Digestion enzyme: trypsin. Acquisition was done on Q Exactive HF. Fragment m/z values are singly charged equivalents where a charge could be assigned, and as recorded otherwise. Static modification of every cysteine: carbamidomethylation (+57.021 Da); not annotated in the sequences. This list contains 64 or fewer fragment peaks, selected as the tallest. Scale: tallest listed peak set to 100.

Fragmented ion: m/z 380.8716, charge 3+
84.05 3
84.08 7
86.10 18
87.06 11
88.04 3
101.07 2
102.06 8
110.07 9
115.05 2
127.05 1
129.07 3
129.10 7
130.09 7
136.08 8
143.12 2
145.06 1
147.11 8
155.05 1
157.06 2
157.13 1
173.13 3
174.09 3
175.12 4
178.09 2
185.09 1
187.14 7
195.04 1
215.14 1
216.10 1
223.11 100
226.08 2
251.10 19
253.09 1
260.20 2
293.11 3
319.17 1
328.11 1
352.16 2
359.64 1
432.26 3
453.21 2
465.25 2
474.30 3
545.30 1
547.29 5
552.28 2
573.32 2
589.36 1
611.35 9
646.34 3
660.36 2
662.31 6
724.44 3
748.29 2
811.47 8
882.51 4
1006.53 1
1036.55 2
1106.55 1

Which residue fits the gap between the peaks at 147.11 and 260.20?
For a gap of 113.09, the match is leucine or isoleucine (L/I), with residue mass 113.08.

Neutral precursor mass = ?
Subtract 1.00728 from the m/z and multiply the result by 3: 1139.593 Da.

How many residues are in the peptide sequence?
Residue count: 11.

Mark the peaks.
147.11 y1, 260.20 y2, 474.30 y4, 611.35 y5, 724.44 y6, 811.47 y7, 882.51 y8, 129.10 y1-H2O, 130.09 y1-NH3, 87.06 a1, 174.09 a2, 216.10 internal SGA, 352.16 internal HDV, 453.21 internal SLHD, 465.25 internal LHDV, 84.08 imm K-NH3, 86.10 imm L/I, 88.04 imm D, 110.07 imm H

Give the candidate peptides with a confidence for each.
NSGASLHDVIK (firm)

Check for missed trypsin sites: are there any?
No missed sites.

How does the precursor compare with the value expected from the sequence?
The theoretical m/z is 380.8718, which gives an error of -0.5 ppm.

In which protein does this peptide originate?
30S ribosomal protein S13 (rpsM2, A0ABY3ZCX6), residues 34 to 44.